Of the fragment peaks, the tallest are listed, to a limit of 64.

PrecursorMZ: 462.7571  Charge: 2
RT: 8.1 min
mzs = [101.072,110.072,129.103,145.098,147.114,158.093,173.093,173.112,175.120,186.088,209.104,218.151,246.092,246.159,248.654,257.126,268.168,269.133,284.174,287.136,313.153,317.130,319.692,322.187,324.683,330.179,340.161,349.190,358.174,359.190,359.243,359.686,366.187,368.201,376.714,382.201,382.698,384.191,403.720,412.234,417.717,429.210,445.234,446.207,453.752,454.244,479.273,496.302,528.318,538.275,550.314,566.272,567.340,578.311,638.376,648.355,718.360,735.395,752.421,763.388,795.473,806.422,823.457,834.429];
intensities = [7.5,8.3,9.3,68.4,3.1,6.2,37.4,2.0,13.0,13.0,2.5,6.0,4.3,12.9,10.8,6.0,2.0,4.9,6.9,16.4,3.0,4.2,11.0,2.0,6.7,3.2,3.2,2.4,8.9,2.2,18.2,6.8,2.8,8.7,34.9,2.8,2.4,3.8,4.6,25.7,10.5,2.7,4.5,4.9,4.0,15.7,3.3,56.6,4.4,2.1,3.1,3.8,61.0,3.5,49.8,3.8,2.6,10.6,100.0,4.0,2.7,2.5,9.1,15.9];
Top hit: TANAAHLAR
Confidence: almost certain, 99%
PTMs: none
Chemical formula: C38H65N15O12
Monoisotopic mass: 923.4937 Da
Error: +6.4 ppm
Explained intensity: 83%
Cleavages seen: 8 of 8
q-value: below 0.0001
Assignments: 752.421 [y7] | 145.098 [a2] | 567.340 [y5] | 496.302 [y4] | 638.376 [y6] | 173.093 [b2] | 376.714 [y7++] | 412.234 [y8++] | 359.243 [y3] | 287.136 [b3] | 454.244 [precursor-NH3++] | 186.088 [int. AN] | 175.120 [y1] | 246.159 [y2] | 319.692 [y6++] | 248.654 [y4++] | 735.395 [y7-NH3] | 823.457 [y8] | 358.174 [b4] | 368.201 [y7-NH3++] | 110.072 [imm. H] | 284.174 [y5++] | 158.093 [y1-NH3] | 257.126 [int. ANA] | 403.720 [y8-NH3++] | 453.752 [precursor-H2O++] | 566.272 [b6] | 479.273 [y4-NH3] | 330.179 [a4] | 340.161 [b4-H2O] | 550.314 [y5-NH3] | 429.210 [b5] | 209.104 [int. AH] | 538.275 [a6] | 322.187 [int. AHL]

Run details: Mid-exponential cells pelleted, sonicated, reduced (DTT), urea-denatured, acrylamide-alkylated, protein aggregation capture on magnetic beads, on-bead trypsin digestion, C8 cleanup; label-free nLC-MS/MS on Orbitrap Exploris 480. Sample conditions: material: cells; genotype: wild type; treatment: electron donor: methanol; dose: 20 mM; medium: sulfate basal medium with cobalt and vitamin B12; time: mid-exponential phase. Proteins were cut into peptides with trypsin. The fragmentation method was HCD, and the measurements were made on Orbitrap Exploris 480.